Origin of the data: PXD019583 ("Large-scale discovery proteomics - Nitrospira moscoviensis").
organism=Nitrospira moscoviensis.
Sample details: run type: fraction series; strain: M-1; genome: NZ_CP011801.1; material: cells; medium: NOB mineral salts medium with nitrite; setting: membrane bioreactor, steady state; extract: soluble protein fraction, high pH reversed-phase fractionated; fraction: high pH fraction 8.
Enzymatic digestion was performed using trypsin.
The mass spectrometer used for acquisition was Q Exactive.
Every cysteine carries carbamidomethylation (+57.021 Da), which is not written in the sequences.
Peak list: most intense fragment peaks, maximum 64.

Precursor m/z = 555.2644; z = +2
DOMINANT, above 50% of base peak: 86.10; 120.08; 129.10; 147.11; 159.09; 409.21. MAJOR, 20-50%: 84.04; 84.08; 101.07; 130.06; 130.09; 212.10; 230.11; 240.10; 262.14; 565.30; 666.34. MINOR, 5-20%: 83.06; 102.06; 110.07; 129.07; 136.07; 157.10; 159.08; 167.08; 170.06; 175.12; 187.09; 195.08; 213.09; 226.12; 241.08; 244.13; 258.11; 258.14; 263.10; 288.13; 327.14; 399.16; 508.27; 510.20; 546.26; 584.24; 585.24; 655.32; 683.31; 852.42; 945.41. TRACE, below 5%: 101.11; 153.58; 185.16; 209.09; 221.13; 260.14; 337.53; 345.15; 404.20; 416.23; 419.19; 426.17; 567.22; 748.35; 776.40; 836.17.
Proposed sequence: QEWTGVFDK (prob. 99%)
Elemental formula: C51H72N12O16 | Calculated monoisotopic mass: 1108.5189 Da | Error: -4.2 ppm | Share of listed intensity explained: 71% | Backbone bonds with an ion: 7 of 8
Fragment assignments: {"immonium W": 159.09, "y1-H2O": 129.10, "immonium F": 120.08, "y1": 147.11, "y3": 409.21, "y2": 262.14, "y5": 565.30, "b2-H2O": 240.10, "y6": 666.34, "immonium E-H2O": 84.04, "y1-NH3": 130.09, "immonium K-NH3": 84.08, "a1": 101.07, "a2": 230.11, "y7": 852.42, "p-H2O^2": 546.26, "b6-H2O": 683.31, "b5-H2O": 584.24, "b2": 258.11, "b2-NH3": 241.08, "int TGV": 258.14, "y4": 508.27, "immonium E": 102.06, "int TG": 159.08, "y2-H2O": 244.13, "int FD": 263.10, "int GV": 157.10, "int WT": 288.13, "b8-H2O": 945.41, "int WTG-H2O": 327.14, "int WT-CO": 260.14, "b3-H2O": 426.17, "int WTG": 345.15, "int GVFD": 419.19, "immonium K": 101.11}